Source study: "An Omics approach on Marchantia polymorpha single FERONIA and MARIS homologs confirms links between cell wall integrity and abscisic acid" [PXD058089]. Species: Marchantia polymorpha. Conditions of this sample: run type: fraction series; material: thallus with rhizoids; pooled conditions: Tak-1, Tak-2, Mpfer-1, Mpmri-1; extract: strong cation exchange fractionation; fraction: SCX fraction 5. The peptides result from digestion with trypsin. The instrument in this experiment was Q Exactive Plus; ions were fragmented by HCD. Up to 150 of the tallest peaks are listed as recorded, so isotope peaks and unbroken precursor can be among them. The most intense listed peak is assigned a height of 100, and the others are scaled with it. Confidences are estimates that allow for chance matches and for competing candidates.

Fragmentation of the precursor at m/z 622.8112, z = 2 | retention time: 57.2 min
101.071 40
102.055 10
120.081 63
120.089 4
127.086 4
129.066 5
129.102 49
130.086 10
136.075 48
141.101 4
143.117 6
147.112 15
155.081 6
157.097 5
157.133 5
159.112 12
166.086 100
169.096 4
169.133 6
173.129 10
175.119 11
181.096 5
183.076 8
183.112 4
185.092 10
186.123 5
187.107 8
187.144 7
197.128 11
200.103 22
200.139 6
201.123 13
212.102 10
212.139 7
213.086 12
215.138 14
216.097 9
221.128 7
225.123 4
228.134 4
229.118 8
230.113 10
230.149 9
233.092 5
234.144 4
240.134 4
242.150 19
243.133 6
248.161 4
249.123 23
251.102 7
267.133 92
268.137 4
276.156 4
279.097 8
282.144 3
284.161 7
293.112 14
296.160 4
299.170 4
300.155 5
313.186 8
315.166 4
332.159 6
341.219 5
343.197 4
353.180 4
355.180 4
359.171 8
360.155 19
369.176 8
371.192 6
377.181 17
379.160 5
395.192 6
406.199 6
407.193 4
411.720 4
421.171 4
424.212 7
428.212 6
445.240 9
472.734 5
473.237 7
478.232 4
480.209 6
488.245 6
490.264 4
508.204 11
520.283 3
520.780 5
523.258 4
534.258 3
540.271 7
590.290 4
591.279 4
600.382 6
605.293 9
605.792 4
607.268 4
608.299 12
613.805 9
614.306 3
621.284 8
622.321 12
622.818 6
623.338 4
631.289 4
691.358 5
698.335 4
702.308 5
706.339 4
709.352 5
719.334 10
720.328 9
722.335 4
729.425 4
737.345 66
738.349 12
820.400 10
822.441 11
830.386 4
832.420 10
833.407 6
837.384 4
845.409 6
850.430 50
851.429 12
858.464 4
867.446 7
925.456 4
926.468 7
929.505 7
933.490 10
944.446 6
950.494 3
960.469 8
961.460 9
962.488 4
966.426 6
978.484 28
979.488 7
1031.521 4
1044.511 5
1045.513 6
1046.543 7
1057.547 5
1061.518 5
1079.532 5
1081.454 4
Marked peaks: 166.086 -> y1 +F | 267.133 -> y2 +T | 395.192 -> y3 +Q | 230.149 -> b2 +KT | 445.240 -> b4 +SQ | 608.299 -> b5 +Y | 737.345 -> b6 +E | 369.176 -> b6^2 | 850.430 -> b7 +I | 978.484 -> b8 +Q | 1079.532 -> b9 +T | 540.271 -> b9^2 | 249.123 -> y2-H2O | 377.181 -> y3-H2O | 490.264 -> y4-H2O | 212.139 -> b2-H2O | 299.170 -> b3-H2O | 300.155 -> b3-NH3 | 428.212 -> b4-NH3 | 590.290 -> b5-H2O | 591.279 -> b5-NH3 | 719.334 -> b6-H2O | 832.420 -> b7-H2O | 833.407 -> b7-NH3 | 960.469 -> b8-H2O | 961.460 -> b8-NH3 | 1061.518 -> b9-H2O | 709.352 -> a6 | 950.494 -> a8 | 613.805 -> prec-H2O^2 | 212.102 -> int QT-H2O | 215.138 -> int EI-CO | 216.097 -> int SQ | 225.123 -> int EI-H2O | 230.113 -> int QT | 242.150 -> int IQ | 243.133 -> int EI | 293.112 -> int YE | 343.197 -> int IQT | 353.180 -> int EIQ-H2O | 371.192 -> int EIQ | 379.160 -> int SQY | 406.199 -> int YEI | 421.171 -> int QYE | 480.209 -> int TSQY | 508.204 -> int SQYE | 534.258 -> int QYEI | 101.071 -> immonium Q | 102.055 -> immonium E | 120.081 -> immonium F | 136.075 -> immonium Y | 268.137 -> y2 M+1 | 614.306 -> prec-H2O^2 M+1 | 738.349 -> b6 M+1 | 851.429 -> b7 M+1 | 979.488 -> b8 M+1
Top hit: KTSQYEIQTF, 0.99
Modifications: none
Theoretical neutral mass: 1243.6085 Da
Error: -0.5 ppm
Explained intensity: 57%
Bond coverage: 7 of 9
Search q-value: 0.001
Taxon: Marchantia polymorpha
Neutral mass: 1243.608 Da
Cleavage: one end was not made by the enzyme
Order taken from the database: K1-T2, S3-Q4